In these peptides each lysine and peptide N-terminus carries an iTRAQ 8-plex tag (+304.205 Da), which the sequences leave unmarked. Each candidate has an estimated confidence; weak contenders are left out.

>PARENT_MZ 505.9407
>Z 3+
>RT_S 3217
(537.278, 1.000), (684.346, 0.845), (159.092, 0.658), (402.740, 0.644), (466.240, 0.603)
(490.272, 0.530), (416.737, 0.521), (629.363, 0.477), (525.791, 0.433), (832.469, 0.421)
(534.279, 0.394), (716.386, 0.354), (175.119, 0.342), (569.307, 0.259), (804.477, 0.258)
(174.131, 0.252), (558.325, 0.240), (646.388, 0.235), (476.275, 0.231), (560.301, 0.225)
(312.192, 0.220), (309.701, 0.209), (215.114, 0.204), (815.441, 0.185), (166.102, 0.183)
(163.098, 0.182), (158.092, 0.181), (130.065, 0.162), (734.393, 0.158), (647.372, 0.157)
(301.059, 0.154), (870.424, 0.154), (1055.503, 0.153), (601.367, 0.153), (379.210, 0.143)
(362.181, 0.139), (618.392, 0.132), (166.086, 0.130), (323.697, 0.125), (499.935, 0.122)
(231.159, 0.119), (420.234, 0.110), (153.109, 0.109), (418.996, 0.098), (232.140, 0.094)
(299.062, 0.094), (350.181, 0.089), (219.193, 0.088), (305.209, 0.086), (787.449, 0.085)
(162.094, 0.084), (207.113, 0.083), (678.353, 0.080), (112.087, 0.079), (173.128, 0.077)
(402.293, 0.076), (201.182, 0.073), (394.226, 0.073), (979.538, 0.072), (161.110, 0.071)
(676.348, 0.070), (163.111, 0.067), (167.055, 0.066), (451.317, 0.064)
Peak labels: 112.087 (imm R-17) | 158.092 (y1-17) | 159.092 (imm W) | 175.119 (y1) | 215.114 (y2-17) | 231.159 (b1(2+)) | 232.140 (y2) | 305.209 (intact tag) | 323.697 (b4(2+)) | 362.181 (y3-17) | 379.210 (y3) | 416.737 (b5(2+)) | 466.240 (y4) | 490.272 (b6(2+)) | 499.935 (parent-18(3+)) | 525.791 (b7(2+)) | 537.278 (y5) | 558.325 (b3-17) | 560.301 (b8-18(2+)) | 569.307 (b8(2+)) | 618.392 (a4) | 629.363 (b4-17) | 646.388 (b4) | 684.346 (y6) | 804.477 (a5) | 815.441 (b5-17) | 832.469 (b5) | 870.424 (y7) | 979.538 (b6) | 1055.503 (y10)
Candidate peptides:
  RGGAWFASFGR (confidence 99%)
Formula: C63[13C]7H102N21[15N]O16
Calculated mass: 1514.8049 Da
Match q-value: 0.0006
Measured neutral mass: 1514.800 Da
Residues the ladder does not order: G2-A4

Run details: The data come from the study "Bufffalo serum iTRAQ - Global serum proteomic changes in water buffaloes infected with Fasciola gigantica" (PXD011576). Species of origin: Bos taurus. Sample details: material: serum; extract: abundant protein depletion (ProteoMiner), tryptic peptides. Proteins were proteolysed with trypsin. Spectra from LTQ Orbitrap, fragmentation method HCD.